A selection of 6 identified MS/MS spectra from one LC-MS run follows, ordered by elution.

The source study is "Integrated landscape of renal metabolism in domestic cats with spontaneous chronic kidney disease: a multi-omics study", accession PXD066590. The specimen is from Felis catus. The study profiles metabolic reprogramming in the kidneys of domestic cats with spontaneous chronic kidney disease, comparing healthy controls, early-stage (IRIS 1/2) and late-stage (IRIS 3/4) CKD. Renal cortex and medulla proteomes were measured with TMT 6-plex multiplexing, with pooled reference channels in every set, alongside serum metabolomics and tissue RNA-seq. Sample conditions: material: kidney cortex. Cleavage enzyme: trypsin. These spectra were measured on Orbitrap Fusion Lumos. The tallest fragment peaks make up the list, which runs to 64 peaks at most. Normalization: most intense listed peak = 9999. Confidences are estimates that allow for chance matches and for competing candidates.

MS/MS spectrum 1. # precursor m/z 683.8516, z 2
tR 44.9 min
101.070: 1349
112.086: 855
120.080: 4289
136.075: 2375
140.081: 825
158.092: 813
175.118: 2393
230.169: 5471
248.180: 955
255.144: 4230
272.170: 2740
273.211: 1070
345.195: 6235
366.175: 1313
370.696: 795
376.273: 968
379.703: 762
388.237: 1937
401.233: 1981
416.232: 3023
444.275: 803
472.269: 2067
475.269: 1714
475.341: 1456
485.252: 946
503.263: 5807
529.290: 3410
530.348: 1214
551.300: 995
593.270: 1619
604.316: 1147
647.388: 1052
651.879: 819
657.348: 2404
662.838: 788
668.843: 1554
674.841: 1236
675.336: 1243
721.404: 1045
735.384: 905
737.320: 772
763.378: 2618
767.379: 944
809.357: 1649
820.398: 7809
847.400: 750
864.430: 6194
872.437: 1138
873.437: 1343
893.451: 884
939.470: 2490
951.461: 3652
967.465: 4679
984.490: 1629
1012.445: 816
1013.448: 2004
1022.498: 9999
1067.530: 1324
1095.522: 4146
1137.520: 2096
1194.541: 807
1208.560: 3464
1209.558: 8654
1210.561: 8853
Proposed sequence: [TMT6plex]-DASPYGFQPR (very high)
Modifications: a TMT 6/10/11-plex tag on the N-terminus | Elemental formula: C59[13C]4H92N15[15N]O18 | Error: +0.5 ppm | Explained intensity: 61% | Source protein: Cystathionine gamma-lyase (CTH, A0ABI7Y2U1) | Position in protein: 5-14
Annotated peaks: 101.070 immonium Q, 112.086 immonium R-NH3, 120.080 immonium F, 136.075 immonium Y, 158.092 y1-NH3, 175.118 y1, 230.169 cleaved tag, 255.144 y2-NH3, 272.170 y2, 345.195 b1, 388.237 a2, 416.232 b2, 475.269 a3, 485.252 b3-H2O, 503.263 b3, 593.270 internal-PYGFQ, 604.316 y5, 674.841 precursor-H2O(2+), 675.336 precursor-NH3(2+), 735.384 a5, 763.378 b5, 767.379 y6, 820.398 b6, 847.400 y7-NH3, 864.430 y7, 939.470 a7, 951.461 y8, 967.465 b7, 1022.498 y9, 1067.530 a8, 1095.522 b8

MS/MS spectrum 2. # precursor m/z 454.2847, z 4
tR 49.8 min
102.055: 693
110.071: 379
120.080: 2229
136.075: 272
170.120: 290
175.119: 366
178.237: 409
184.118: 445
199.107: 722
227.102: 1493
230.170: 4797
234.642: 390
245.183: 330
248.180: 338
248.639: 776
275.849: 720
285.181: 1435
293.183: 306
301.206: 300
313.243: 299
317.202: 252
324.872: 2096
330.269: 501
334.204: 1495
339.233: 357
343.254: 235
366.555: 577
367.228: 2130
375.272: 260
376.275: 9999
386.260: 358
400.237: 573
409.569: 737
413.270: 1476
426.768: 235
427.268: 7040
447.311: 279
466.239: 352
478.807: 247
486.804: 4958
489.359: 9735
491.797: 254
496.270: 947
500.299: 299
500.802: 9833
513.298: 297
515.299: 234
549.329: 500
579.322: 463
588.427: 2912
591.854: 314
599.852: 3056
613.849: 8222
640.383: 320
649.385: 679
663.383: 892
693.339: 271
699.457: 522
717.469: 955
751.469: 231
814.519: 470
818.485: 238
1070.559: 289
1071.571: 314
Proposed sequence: [TMT6plex]-HEK[TMT6plex]FPEVLK[TMT6plex] (very high)
Modifications: a TMT 6/10/11-plex tag on the N-terminus, a TMT 6/10/11-plex tag on K3 and a TMT 6/10/11-plex tag on K9 | Elemental formula: C77[13C]12H143N16[15N]3O20 | Error: +1.5 ppm | Explained intensity: 76% | Source protein: Creatine kinase B-type (CKB, A0ABI7XBY7) | Position in protein: 388-396
Annotated peaks: 102.055 immonium E, 110.071 immonium H, 120.080 immonium F, 184.118 b1(2+), 199.107 internal-PE-CO, 227.102 internal-PE, 230.170 cleaved tag, 245.183 y2(2+), 248.639 b2(2+), 285.181 b3(3+), 334.204 b4(3+), 339.233 a1, 366.555 b5(3+), 367.228 b1, 376.275 y1, 409.569 b6(3+), 427.268 b3(2+), 489.359 y2, 491.797 b4-H2O(2+), 496.270 b2, 500.802 b4(2+), 549.329 b5(2+), 588.427 y3, 613.849 b6(2+), 663.383 b7(2+), 699.457 y4-H2O, 717.469 y4, 814.519 y5

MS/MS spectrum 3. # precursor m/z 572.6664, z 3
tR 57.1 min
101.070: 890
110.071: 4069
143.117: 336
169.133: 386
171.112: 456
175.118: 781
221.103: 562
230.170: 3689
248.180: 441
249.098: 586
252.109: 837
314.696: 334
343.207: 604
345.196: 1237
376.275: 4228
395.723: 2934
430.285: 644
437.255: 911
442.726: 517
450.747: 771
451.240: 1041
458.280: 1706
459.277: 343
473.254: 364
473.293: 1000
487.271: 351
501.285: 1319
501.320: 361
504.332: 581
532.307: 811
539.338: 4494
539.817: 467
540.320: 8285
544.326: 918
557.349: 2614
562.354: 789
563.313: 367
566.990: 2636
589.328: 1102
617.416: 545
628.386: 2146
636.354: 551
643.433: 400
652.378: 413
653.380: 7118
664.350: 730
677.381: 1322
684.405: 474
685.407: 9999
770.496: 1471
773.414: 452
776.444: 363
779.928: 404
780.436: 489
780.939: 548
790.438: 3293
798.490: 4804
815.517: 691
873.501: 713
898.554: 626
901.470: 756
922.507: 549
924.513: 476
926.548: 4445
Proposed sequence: [TMT6plex]-DIVAGIQHNYK[TMT6plex] (very high)
Modifications: a TMT 6/10/11-plex tag on the N-terminus and a TMT 6/10/11-plex tag on K11 | Elemental formula: C72[13C]8H128N18[15N]2O21 | Error: +0.1 ppm | Explained intensity: 70% | Source protein: 5'-nucleotidase domain containing 1 (NT5DC1, A0ABI7XHP1) | Position in protein: 161-171
Annotated peaks: 101.070 immonium Q, 110.071 immonium H, 143.117 internal-VA-CO, 171.112 internal-VA, 230.170 cleaved tag, 252.109 internal-HN, 345.196 b1, 376.275 y1, 395.723 y4(2+), 430.285 a2, 451.240 y5-NH3(2+), 458.280 b2, 532.307 b8(2+), 539.338 y2, 557.349 b3, 566.990 precursor-NH3(3+), 589.328 b9(2+), 628.386 b4, 636.354 y3-NH3, 653.380 y3, 685.407 b5, 770.496 a6, 773.414 y4-NH3, 790.438 y4, 798.490 b6, 898.554 a7, 901.470 y5-NH3, 926.548 b7

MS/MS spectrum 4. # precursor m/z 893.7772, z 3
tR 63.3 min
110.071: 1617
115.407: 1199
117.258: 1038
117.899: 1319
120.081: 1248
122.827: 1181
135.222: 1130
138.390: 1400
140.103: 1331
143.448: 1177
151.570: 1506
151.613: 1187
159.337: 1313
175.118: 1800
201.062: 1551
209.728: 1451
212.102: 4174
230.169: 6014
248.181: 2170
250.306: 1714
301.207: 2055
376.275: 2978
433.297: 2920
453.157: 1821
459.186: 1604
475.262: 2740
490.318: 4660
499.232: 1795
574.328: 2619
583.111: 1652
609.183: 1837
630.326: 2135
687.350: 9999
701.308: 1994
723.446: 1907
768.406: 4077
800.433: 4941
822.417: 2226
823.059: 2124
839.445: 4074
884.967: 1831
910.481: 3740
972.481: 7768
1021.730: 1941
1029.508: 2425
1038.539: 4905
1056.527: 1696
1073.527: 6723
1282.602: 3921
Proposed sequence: [TMT6plex]-AEEAGIGDTPNLEDQAAGHVTQAR (very high)
Modifications: a TMT 6/10/11-plex tag on the N-terminus | Elemental formula: C108[13C]4H180N33[15N]O42 | Error: -0.0 ppm | Explained intensity: 58% | Source protein: Microtubule-associated protein (MAPT, A0ABI7XER1) | Position in protein: 106-129
Annotated peaks: 110.071 immonium H, 175.118 y1, 212.102 internal-PN, 230.169 cleaved tag, 301.207 b1, 475.262 y4, 574.328 y5, 630.326 b4, 687.350 b5, 768.406 y7, 800.433 b6, 822.417 y8-NH3, 839.445 y8, 910.481 y9, 972.481 b8, 1038.539 y10, 1073.527 b9, 1282.602 y12

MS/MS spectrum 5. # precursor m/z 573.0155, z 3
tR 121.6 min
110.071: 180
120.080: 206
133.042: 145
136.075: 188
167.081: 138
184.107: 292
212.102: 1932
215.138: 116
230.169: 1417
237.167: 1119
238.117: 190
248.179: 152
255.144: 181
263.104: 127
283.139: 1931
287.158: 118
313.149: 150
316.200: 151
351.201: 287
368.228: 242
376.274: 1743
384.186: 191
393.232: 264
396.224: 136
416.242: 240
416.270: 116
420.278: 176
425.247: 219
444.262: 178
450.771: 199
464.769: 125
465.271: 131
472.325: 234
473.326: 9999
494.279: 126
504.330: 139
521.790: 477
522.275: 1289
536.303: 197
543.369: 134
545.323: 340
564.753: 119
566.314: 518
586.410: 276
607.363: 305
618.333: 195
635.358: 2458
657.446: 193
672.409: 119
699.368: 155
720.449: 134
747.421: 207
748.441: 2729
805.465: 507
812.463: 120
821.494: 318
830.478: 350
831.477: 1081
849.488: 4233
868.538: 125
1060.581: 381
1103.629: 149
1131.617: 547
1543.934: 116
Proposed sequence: [TMT6plex]-YEILTPNAIPK[TMT6plex] (very high)
Modifications: a TMT 6/10/11-plex tag on the N-terminus and a TMT 6/10/11-plex tag on K11 | Elemental formula: C75[13C]8H135N15[15N]2O21 | Error: +1.1 ppm | Explained intensity: 82%
Annotated peaks: 136.075 immonium Y, 184.107 internal-PN-CO, 212.102 internal-PN, 215.138 internal-LT, 230.169 cleaved tag, 237.167 y2(2+), 283.139 internal-PNA, 313.149 internal-TPN, 376.274 y1, 384.186 internal-TPNA, 393.232 b1, 396.224 internal-PNAI, 473.326 y2, 494.279 a2, 522.275 b2, 586.410 y3, 607.363 a3, 635.358 b3, 657.446 y4, 720.449 a4, 748.441 b4, 821.494 a5, 831.477 b5-H2O, 849.488 b5, 868.538 y6, 1060.581 b7, 1103.629 a8, 1131.617 b8

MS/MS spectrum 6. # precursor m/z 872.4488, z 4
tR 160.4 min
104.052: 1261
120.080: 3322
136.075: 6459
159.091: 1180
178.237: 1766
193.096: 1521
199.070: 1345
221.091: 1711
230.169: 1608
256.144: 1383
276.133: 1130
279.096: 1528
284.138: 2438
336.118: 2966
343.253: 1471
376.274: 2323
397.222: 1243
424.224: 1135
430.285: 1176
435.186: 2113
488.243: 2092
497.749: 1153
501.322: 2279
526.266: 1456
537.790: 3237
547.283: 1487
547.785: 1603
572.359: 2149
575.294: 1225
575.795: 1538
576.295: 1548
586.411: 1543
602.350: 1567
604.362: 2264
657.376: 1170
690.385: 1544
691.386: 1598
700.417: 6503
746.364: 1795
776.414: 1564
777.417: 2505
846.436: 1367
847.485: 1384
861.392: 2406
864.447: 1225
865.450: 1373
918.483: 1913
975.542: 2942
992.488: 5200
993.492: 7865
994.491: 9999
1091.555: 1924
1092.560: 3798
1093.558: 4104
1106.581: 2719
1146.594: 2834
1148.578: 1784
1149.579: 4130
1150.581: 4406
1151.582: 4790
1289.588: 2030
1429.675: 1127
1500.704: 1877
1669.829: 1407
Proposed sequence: [TMT6plex]-TVAAQFQMPWLESVPIAVSNNIDEEELAR (high)
Modifications: a TMT 6/10/11-plex tag on the N-terminus | Elemental formula: C152[13C]4H245N38[15N]O49S | Error: -1.2 ppm | Explained intensity: 24% | Source protein: Nicotinate phosphoribosyltransferase (NAPRT, A0ABI7VUL0) | Position in protein: 337-365
Annotated peaks: 104.052 immonium M, 120.080 immonium F, 159.091 immonium W, 230.169 cleaved tag, 397.222 internal-PWL, 430.285 b2, 501.322 b3, 526.266 internal-PWLE, 572.359 b4, 700.417 b5, 746.364 y6, 847.485 b6, 861.392 y7, 975.542 b7, 1106.581 b8, 1289.588 y11, 1669.829 y15